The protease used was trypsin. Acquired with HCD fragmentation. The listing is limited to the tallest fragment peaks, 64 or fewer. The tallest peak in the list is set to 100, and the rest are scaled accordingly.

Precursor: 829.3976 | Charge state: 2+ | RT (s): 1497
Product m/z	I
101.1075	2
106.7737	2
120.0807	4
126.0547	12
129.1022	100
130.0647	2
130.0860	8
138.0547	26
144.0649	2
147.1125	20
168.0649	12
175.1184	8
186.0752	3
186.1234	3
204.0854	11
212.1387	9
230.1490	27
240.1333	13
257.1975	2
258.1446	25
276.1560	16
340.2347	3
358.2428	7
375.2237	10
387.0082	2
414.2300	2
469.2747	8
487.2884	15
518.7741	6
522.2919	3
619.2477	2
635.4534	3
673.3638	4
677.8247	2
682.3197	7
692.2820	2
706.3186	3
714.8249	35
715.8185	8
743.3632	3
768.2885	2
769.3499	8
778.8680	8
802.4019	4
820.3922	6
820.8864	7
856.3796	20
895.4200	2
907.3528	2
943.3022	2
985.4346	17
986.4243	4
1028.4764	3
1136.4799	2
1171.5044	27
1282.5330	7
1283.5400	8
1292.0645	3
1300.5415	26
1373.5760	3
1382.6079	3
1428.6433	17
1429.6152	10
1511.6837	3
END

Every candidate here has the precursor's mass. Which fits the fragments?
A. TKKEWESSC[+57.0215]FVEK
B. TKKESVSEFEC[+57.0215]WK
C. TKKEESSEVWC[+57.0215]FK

A, sequence TKKEWESSC[+57.0215]FVEK. Looking at matched b and y ions, we get 19 for A, 11 for B and 10 for C.

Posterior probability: 0.99
Peaks accounted for: imm(K) 101.11, imm(F) 120.08, y1-H2O 129.10, y1-NH3 130.09, y1 147.11, b2-H2O 212.14, b2 230.15, int(KK) 257.20, y2-H2O 258.14, y2 276.16, b3-H2O 340.23, b3 358.24, y3 375.22, b4-H2O 469.27, b4 487.29, y4 522.29, b5 673.36, y5 682.32, y11-NH3++ 706.32, y11++ 714.82, y6 769.35, y12++ 778.87, b6 802.40, precursor-H2O++ 820.39, precursor-NH3++ 820.89, y7 856.38, y8 985.43, y9 1171.50, y10-H2O 1282.53, y10-NH3 1283.54, y10 1300.54, y11 1428.64, b12 1511.68